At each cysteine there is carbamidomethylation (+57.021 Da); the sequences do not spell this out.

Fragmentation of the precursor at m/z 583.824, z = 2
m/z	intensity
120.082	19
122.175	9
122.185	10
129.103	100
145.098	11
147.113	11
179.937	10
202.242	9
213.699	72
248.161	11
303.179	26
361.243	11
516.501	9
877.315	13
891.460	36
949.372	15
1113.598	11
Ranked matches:
1. FKGTSGIDLTK: 90%
Molecular formula: C52H87N13O17 | Explained intensity: 39% | Bonds covered: 3 of 10 | Precursor neutral mass: 1165.633 Da
Matched peaks: {"129.103": "y1-H2O", "120.082": "imm F", "248.161": "y2", "361.243": "y3", "147.113": "y1"}

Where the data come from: The sample derives from Mycobacterium tuberculosis. The sample: material: cells; medium: Middlebrook 7H9 with OADC; extract: whole-cell lysate, in-gel trypsin digest. Digestion of the proteins employed trypsin. Instrument = Q Exactive.